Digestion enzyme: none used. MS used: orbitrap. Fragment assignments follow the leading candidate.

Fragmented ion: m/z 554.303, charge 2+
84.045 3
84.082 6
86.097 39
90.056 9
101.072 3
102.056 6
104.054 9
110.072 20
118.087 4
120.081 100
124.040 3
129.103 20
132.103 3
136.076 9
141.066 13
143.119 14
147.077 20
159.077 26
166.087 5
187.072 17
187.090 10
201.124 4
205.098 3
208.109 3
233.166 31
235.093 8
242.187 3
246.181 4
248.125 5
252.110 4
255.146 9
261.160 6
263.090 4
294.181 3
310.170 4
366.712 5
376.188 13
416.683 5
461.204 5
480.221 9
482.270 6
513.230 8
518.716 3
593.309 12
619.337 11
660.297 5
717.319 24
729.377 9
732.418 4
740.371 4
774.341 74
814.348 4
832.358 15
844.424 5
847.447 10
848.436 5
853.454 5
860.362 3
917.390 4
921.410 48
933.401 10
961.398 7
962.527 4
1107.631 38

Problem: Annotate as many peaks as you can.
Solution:
118.087,y1+
255.146,y2+
482.270,y4+
619.337,y5+
310.170,y5++
732.418,y6+
366.712,y6++
847.447,y7+
261.160,b2+
376.188,b3+
740.371,b6+
853.454,b7+
233.166,a2+
480.221,int DIHN
86.097,immonium L/I
110.072,immonium H
120.081,immonium F

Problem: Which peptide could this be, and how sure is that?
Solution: FLDIHNIHV
P(correct): 99%